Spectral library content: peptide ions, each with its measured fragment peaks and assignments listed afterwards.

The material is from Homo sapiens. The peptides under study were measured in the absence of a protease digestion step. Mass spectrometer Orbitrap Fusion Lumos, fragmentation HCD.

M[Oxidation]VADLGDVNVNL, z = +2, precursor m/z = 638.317
(120.0808 1000)
(129.1022 371)
(132.1019 133) y1
(136.0757 444)
(166.0860 369)
(178.2194 249)
(182.0817 169)
(183.1133 144) b2-CH4SO
(201.1228 203)
(212.0918 277)
(214.1186 404)
(219.1158 345) a2
(222.1123 134)
(229.1183 479) y2-NH3
(246.1448 498) y2
(247.1109 333) b2
(249.1238 155)
(263.1022 165)
(313.2233 157)
(325.1845 137)
(329.1479 180) int. DVN
(377.1828 170)
(390.0966 226)
(426.3083 230)
(433.1743 360) b4
(464.1471 136)
(514.1823 141)
(518.2653 187) a5
(546.2556 183) b5
(563.0293 164)
(610.3130 185)
(689.3965 196)
(701.7812 156)
(718.3074 773) b7
(720.2280 190)
(772.3493 171)
(799.3659 186) b8-H2O
(817.3759 246) b8
(931.4224 561) b9
(1030.4856 161) b10
Confidence: firm, 99%

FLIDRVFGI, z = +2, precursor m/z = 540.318
(120.0809 380) imm(F)
(129.1020 59)
(131.0702 47)
(132.1017 53) y1
(133.0859 313)
(136.0755 47)
(143.1177 49)
(147.1015 37)
(166.0862 35)
(173.0919 42)
(175.0964 44)
(177.1121 140)
(178.2176 81)
(189.1232 53) y2
(191.0917 38)
(199.1248 44)
(199.1800 36)
(201.0867 33)
(202.1070 30)
(206.1145 52)
(221.1383 60)
(228.1276 47)
(233.1647 592) a2
(235.1172 31)
(250.1406 32)
(261.1594 200) b2
(272.1541 53)
(336.1915 33) y3
(395.6666 42)
(441.3051 99)
(591.3605 48) y5
(645.3707 54) b5
(704.4375 36)
(706.3876 285) y6
(744.4410 46) b6
(819.4721 1000) y7
(863.5175 35) a7
(891.5080 50) b7
(932.5546 151) y8
(948.5350 48) b8
Confidence: firm, 99%

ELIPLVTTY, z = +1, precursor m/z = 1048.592
(178.2198 61)
(183.1493 437)
(201.1234 54)
(203.1029 64)
(211.1441 1000)
(215.1392 115) a2
(225.1235 45)
(233.1285 74)
(243.1339 257) b2
(261.1237 208)
(282.2177 53)
(283.1293 90) y2
(284.1604 65)
(310.2126 591)
(312.1925 54)
(324.2278 49)
(338.2072 51)
(348.1552 49)
(356.2184 83) b3
(374.2075 299)
(384.1771 45) y3
(393.2497 253)
(411.2599 266)
(435.2607 64) b4-H2O
(439.2557 182)
(453.2711 161) b4
(459.2963 65)
(476.2872 78)
(487.2923 104)
(488.2951 151)
(494.2979 158)
(512.3104 105)
(524.3456 69)
(540.3030 53)
(552.3392 175)
(637.4277 51)
(653.3917 73)
(657.3607 93)
(675.3677 82) y6-H2O
(693.3813 288) y6
Confidence: firm, 98%

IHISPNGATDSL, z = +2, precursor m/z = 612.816
(110.0714 156) imm(H)
(120.0808 232)
(128.0945 283)
(129.1024 357)
(132.1020 130) y1
(136.0758 1000)
(156.0896 287)
(165.0547 516)
(171.0766 146)
(173.1284 128)
(178.2141 185)
(182.0813 831)
(187.1078 337)
(193.0973 240)
(201.1234 214) y2-H2O
(203.0666 122)
(217.0822 233)
(219.1341 504) y2
(245.0771 163)
(251.1501 366) b2
(293.1137 181)
(316.1500 124) y3-H2O
(355.0721 127)
(357.0692 278)
(360.1958 126) b7(2+)
(364.2340 300) b3
(393.1877 171)
(414.2181 138)
(451.2669 197) b4
(481.2224 153)
(521.1181 173)
(563.1566 168)
(577.3979 122)
(594.3090 464)
(595.4191 372)
(719.3842 266) b7
(790.4218 527) b8
(861.3705 166)
(1006.4982 245) b10
(1026.4352 687)
Confidence: firm, 99%

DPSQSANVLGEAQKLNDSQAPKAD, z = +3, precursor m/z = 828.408
(120.0808 185)
(129.1023 418)
(145.0972 490)
(173.0922 407)
(185.0921 592) a2
(213.0869 363) b2
(216.0978 227) int. SQ
(226.1550 684) int. PK
(229.1183 158)
(282.1082 202) b3-H2O
(297.1924 170) int. APK
(300.1187 320) b3
(302.1344 332)
(317.1450 148)
(333.1765 146) y3
(401.2044 163)
(410.1671 224) b4-H2O
(428.1777 217) b4
(430.2296 1000) y4
(501.2665 281) y5
(515.2101 158) b5
(716.3571 260) y7
(784.3893 134)
(786.3878 308) y15(2+)
(790.3994 168)
(799.3585 180) b8
(842.9296 339) y16(2+)
(892.4587 148) y17(2+)
(945.4245 258) y9
(949.4907 170) y18(2+)
(985.0022 349) y19(2+)
(1028.5197 665) y20(2+)
(1058.5116 367) y10
(1084.0369 204) y21-NH3(2+)
(1092.5444 198) y21(2+)
(1093.0602 149)
(1136.0624 273) y22(2+)
(1186.5981 189) y11
(1385.7021 134) y13
(1571.7632 243) y15
Confidence: firm, 99%